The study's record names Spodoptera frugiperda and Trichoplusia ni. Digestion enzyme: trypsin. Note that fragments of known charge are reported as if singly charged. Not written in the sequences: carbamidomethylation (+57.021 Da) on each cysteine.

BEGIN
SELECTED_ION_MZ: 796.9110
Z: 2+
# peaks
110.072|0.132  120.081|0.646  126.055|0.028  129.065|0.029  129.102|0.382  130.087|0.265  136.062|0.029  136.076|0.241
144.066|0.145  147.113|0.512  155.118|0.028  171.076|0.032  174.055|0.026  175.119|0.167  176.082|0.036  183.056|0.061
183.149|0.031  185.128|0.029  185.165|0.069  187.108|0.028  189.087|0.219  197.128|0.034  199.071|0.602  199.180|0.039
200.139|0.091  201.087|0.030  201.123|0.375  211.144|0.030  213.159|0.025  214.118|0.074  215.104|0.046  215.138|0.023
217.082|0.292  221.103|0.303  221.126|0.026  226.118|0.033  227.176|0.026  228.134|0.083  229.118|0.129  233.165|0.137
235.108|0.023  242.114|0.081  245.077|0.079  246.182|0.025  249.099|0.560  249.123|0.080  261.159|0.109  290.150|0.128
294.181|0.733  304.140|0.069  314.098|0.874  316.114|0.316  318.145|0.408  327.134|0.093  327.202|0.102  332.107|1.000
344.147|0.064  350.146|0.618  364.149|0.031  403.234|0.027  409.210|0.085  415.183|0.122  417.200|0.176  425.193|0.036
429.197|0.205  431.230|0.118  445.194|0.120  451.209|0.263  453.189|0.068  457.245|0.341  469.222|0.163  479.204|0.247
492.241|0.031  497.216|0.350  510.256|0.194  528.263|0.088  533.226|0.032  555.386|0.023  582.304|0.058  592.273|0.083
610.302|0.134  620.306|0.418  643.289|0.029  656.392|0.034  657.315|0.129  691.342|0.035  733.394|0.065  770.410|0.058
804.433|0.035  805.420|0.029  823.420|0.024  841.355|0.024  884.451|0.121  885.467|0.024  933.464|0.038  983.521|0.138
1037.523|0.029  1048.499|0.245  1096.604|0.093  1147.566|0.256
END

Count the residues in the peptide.
Number of residues: 13.

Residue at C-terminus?
Lysine, K.

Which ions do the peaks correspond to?
- y1 +K, 147.113
- y2 +F, 294.181
- y3 +D, 409.210
- y4 +T, 510.256
- y6 +LF, 770.410
- y7 +N, 884.451
- y8 +V, 983.521
- y9 +L, 1096.604
- b2 +[-17.0265]-QH, 249.099
- b3 +T, 350.146
- b4 +F, 497.216
- b5 +L, 610.302
- b7 +VN, 823.420
- y1-H2O, 129.102
- y1-NH3, 130.087
- y4-H2O, 492.241
- b4-H2O, 479.204
- a2, 221.103
- a4, 469.222
- a5, 582.304
- internal-LVN, 327.202
- internal-FTD, 364.149
- Imm-H, 110.072
- Imm-F, 120.081

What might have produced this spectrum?
1. [-17.0265]-QHTFLVNLFTDFK [99%]